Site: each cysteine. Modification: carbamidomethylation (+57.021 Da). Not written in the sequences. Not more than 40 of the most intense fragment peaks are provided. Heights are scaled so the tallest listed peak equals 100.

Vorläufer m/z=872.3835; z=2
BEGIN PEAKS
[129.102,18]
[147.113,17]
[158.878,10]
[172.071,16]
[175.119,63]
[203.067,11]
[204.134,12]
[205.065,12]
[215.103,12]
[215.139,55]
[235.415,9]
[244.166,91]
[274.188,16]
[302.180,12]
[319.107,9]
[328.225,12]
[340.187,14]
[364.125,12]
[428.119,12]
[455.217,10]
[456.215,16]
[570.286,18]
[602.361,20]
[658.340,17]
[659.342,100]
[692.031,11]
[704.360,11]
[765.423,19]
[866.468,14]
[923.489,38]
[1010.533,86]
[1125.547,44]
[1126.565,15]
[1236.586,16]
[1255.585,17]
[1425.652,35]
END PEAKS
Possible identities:
1. GNM[+15.9949]GNEDSGTYTNLVR, probability 99%
Formula: C69H110N22O29S | Monoisotopic mass: 1742.7530 Da | Error: -0.3 ppm | Bond coverage: 10 of 15 | Protein match: Late endosomal/lysosomal adaptor and MAPK and MTOR activator 5 (PTTT1_LOCUS27131, A0A8J9T7F8) | Protein positions: 49-64 | Taxon: Phaeodactylum tricornutum | Residues the ladder does not order: G1-N2, G4-E6, T12-L14
Peak annotations:
172.071 → b2
175.119 → y1
203.067 → DS internal
205.065 → M[+15.9949]G internal
274.188 → y2
319.107 → b3
602.361 → y5
765.423 → y6
866.468 → y7
923.489 → y8
1010.533 → y9
1125.547 → y10
1236.586 → y11-18
1425.652 → y13

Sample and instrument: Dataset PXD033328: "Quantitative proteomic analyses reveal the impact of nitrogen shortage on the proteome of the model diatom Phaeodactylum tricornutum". The sample was taken from Phaeodactylum tricornutum. Sample conditions: strain: Pt1 CCMP2561; material: cells; time: 7 days. For digestion, trypsin was used. MS/MS on Q Exactive HF, fragmentation by HCD.